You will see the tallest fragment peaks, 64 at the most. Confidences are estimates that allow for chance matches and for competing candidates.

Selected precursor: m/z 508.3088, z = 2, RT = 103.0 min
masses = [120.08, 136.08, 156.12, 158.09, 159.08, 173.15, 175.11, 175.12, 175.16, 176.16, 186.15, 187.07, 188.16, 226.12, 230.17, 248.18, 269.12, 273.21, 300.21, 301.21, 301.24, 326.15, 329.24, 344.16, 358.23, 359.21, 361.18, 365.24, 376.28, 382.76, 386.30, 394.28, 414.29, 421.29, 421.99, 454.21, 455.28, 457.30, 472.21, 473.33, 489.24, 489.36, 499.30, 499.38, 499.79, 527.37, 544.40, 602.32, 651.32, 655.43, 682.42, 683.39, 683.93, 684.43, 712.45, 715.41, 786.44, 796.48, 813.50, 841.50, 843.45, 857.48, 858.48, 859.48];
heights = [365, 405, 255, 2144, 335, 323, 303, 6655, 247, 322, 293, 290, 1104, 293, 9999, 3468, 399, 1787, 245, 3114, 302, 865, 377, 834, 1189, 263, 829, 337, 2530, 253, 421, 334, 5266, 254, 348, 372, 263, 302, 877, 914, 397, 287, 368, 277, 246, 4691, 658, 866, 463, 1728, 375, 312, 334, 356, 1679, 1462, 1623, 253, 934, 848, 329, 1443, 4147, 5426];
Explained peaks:
175.12  y1 +R
361.18  y3 +GE
489.24  y4 +Q
602.32  y5 +L
715.41  y6 +L
301.21  b1 +[+229.1629]-A
414.29  b2 +L
527.37  b3 +L
655.43  b4 +Q
712.45  b5 +G
841.50  b6 +E
158.09  y1-NH3
344.16  y3-NH3
472.21  y4-NH3
273.21  a1
386.30  a2
499.38  a3
813.50  a6
499.30  parent-H2O++
499.79  parent-NH3++
159.08  internal GE-CO
187.07  internal GE
230.17  whole tag
Peptide call: [+229.1629]-ALLQGER (secure)
PTMs: a TMT 6/10/11-plex tag on the N-terminus | Elemental formula: C41[13C]4H79N12[15N]O13 | Calculated mass: 1014.6025 Da | Organism: Homo sapiens | Neutral mass: 1014.603 Da | Residues whose order the peaks leave open: none

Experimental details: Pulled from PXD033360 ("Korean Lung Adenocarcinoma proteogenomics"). Sample origin: Homo sapiens. Experimental condition: material: lung tissue; clinical group: never-smoker lung adenocarcinoma without EGFR or ALK alteration; extract: tryptic peptides, high-pH reversed-phase fraction, global proteome; fraction: 1. The peptides result from digestion with trypsin. These are HCD spectra acquired on Q Exactive.